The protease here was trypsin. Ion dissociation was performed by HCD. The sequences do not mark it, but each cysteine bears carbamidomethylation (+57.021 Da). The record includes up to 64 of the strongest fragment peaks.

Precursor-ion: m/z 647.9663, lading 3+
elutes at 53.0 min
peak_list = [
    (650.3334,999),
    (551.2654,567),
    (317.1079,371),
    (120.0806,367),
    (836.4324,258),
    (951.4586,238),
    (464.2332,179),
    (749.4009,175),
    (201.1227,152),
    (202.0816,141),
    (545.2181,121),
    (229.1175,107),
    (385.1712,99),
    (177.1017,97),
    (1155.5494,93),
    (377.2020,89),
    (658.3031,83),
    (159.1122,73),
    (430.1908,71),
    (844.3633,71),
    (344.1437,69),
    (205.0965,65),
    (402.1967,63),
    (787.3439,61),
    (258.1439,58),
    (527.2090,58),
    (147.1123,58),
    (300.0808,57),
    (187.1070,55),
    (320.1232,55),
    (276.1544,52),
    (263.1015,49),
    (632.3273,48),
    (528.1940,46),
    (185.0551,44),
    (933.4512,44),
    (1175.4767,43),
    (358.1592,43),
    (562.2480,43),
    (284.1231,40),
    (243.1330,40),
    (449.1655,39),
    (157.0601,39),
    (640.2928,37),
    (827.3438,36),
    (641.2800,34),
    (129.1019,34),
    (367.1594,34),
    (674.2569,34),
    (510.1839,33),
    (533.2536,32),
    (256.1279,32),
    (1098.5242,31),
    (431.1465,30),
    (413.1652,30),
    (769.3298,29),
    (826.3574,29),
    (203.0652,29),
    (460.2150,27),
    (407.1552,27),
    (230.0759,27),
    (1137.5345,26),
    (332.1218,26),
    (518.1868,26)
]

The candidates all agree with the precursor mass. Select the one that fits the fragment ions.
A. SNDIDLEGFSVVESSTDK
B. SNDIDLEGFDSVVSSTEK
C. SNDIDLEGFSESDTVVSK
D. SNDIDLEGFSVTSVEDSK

SNDIDLEGFDSVVSSTEK, listed as B.

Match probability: 99%
Ion assignments:
- 120.0806: immonium F
- 129.1019: y1-H2O
- 147.1123: y1
- 159.1122: internal SV-CO
- 177.1017: internal GF-CO
- 185.0551: b2-NH3
- 187.1070: internal SV
- 201.1227: internal DI-CO
- 202.0816: b2
- 203.0652: internal DS
- 205.0965: internal GF
- 229.1175: internal DI
- 230.0759: internal ND
- 243.1330: internal LE
- 258.1439: y2-H2O
- 263.1015: internal FD
- 276.1544: y2
- 300.0808: b3-NH3
- 317.1079: b3
- 320.1232: internal GFD
- 344.1437: internal DID
- 358.1592: internal DLE
- 377.2020: y3
- 402.1967: a4
- 407.1552: internal GFDS
- 413.1652: b4-NH3
- 430.1908: b4
- 449.1655: internal EGFD
- 464.2332: y4
- 527.2090: b5-H2O
- 528.1940: b5-NH3
- 533.2536: y5-H2O
- 545.2181: b5
- 551.2654: y5
- 632.3273: y6-H2O
- 640.2928: b6-H2O
- 641.2800: b6-NH3
- 650.3334: y6
- 658.3031: b6
- 749.4009: y7
- 769.3298: b7-H2O
- 787.3439: b7
- 826.3574: b8-H2O
- 827.3438: b8-NH3
- 836.4324: y8
- 844.3633: b8
- 933.4512: y9-H2O
- 951.4586: y9
- 1098.5242: y10
- 1137.5345: y11-H2O
- 1155.5494: y11
- 1175.4767: b11-H2O